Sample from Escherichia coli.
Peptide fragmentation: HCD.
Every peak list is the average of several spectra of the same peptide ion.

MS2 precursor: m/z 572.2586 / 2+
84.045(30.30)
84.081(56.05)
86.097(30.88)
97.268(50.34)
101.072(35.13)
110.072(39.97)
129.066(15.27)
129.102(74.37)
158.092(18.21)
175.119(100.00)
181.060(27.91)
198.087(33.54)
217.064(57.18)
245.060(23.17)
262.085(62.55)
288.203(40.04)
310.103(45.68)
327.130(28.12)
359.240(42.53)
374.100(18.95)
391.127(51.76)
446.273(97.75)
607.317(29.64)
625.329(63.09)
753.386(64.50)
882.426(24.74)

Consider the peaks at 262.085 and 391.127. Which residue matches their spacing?
gap=129.042; residue=glutamate (E); residue mass=129.043

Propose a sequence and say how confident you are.
MN(+15.99)EQY(+15.99)SALR
P(correct): 99%

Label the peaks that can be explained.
{"y1": 175.119, "y2": 288.203, "y3": 359.240, "y4": 446.273, "y5": 625.329, "y6": 753.386, "y7": 882.426, "b2": 262.085, "b3": 391.127, "y1-NH3": 158.092, "y5-H2O": 607.317, "b2-NH3": 245.060, "b3-NH3": 374.100, "immonium E-H2O": 84.045, "immonium L/I": 86.097, "immonium Q": 101.072}

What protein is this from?
Phosphoenolpyruvate carboxylase (ppc, P00864), residues 1 to 9.

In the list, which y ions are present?
y1, y2, y3, y4, y5, y6 and y7.